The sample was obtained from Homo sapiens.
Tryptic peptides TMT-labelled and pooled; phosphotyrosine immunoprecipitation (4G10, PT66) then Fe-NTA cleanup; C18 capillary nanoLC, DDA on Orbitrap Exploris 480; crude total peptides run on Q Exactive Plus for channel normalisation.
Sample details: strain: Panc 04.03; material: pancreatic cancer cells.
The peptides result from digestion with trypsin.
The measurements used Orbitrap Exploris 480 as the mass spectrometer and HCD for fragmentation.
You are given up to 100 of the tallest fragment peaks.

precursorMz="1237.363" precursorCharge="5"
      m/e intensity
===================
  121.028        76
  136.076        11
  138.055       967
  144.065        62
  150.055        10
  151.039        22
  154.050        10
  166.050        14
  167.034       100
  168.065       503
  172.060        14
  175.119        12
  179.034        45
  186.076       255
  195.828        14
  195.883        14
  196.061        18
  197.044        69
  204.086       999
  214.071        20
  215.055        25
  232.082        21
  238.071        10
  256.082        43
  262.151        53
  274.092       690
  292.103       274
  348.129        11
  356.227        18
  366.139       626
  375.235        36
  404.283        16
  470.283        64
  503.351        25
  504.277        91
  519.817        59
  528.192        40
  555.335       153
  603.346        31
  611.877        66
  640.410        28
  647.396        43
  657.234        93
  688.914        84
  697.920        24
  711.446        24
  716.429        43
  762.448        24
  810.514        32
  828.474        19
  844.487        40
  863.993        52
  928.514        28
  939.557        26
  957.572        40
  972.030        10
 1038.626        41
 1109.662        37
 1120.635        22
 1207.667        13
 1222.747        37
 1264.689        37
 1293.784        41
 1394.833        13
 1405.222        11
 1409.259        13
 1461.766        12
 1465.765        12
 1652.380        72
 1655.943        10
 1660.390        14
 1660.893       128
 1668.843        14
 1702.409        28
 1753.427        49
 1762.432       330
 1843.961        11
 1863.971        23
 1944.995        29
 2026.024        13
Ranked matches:
- [TMTpro]-VVHAVEVALATFNAESN[Glycan:HexNAc5Hex6NeuAc3]GSYLQLVEISR selected as M+1 [0.90]
PTMs: a TMTpro tag on the N-terminus and an N-glycan of composition HexNAc5Hex6NeuAc3 on N17
Monoisotopic mass: 6180.7738 Da
Bonds covered: 26 of 27
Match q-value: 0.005
Species: Bos taurus
Fragment ions: 175.119 (y1 +R) | 262.151 (y2 +S) | 375.235 (y3 +I) | 504.277 (y4 +E) | 603.346 (y5 +V) | 716.429 (y6 +L) | 844.487 (y7 +Q) | 957.572 (y8 +L) | 1120.635 (y9 +Y) | 1207.667 (y10 +S) | 1264.689 (y11 +G) | 1465.765 (y13 +SN) | 404.283 (b1 +[TMTpro]-V) | 503.351 (b2 +V) | 640.410 (b3 +H) | 711.446 (b4 +A) | 356.227 (b4++) | 810.514 (b5 +V) | 939.557 (b6 +E) | 470.283 (b6++) | 1038.626 (b7 +V) | 519.817 (b7++) | 1109.662 (b8 +A) | 555.335 (b8++) | 1222.747 (b9 +L) | 611.877 (b9++) | 1293.784 (b10 +A) | 647.396 (b10++) | 1394.833 (b11 +T) | 697.920 (b11++) | 1655.943 (b13 +FN) | 828.474 (b13++) | 863.993 (b14++ +A) | 928.514 (b15++ +E) | 972.030 (b16++ +S) | 1409.259 (b24++) | 688.914 (b11-H2O++) | 762.448 (b12-H2O++) | 138.055 (HexNAc fragment oxonium) | 144.065 (HexNAc fragment oxonium) | 168.065 (HexNAc-2H2O oxonium) | 186.076 (HexNAc-H2O oxonium) | 204.086 (HexNAc oxonium) | 274.092 (NeuAc-H2O oxonium) | 292.103 (NeuAc oxonium) | 366.139 (HexHexNAc oxonium) | 528.192 (Hex2HexNAc oxonium) | 657.234 (HexHexNAcNeuAc oxonium) | 1660.893 (Y0++) | 1762.432 (Y1++) | 1863.971 (Y2++) | 1944.995 (Y3++) | 2026.024 (Y4++) | 136.076 (imm Y)